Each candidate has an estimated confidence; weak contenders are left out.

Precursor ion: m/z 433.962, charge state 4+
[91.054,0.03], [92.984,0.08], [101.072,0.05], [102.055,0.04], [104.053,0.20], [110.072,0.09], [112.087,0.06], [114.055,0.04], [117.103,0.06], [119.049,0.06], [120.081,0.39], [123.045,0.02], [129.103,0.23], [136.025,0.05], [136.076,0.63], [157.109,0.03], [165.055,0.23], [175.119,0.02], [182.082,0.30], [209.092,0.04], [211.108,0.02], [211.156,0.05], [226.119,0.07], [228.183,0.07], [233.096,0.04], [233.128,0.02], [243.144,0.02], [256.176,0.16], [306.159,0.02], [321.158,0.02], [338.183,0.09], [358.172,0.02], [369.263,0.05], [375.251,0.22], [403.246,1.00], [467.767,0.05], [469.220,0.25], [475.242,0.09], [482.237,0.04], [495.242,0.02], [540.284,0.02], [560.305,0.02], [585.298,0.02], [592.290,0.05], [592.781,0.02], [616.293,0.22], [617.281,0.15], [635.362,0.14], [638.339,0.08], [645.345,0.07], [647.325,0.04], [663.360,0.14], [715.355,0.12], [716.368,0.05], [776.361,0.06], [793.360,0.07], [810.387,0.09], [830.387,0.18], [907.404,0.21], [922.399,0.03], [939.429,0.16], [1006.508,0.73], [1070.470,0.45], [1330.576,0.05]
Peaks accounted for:
E immonium 102.055
M immonium 104.053
R-17 immonium 112.087
F immonium 120.081
Y immonium 136.076
y1 182.082
a2 228.183
b2 256.176
y2-17 321.158
y2 338.183
a3 375.251
b3 403.246
y4 482.237
y5 638.339
b5 663.360
y7-17 793.360
y7 810.387
y8-17 922.399
y8 939.429
y9 1070.470
y11 1330.576
Match: RVFPYMEGDRGSRY
Est. probability: 0.99
Calculated mass: 1731.8151 Da | Share of listed intensity explained: 53% | Cleavages seen: 9 of 13 | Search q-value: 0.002 | Protein match: Histone-lysine N-methyltransferase NSD2 (NSD2, O96028) | Residues: 935-948 | Protein's organism: Homo sapiens | Observed mass: 1731.819 Da | Order not shown by the fragments: R1-V2, P4-Y5, G8-D9, G11-S12

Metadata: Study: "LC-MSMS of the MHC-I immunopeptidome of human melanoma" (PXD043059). This one is from Homo sapiens. The samples were not digested with a protease. Mass spectrometer used: orbitrap.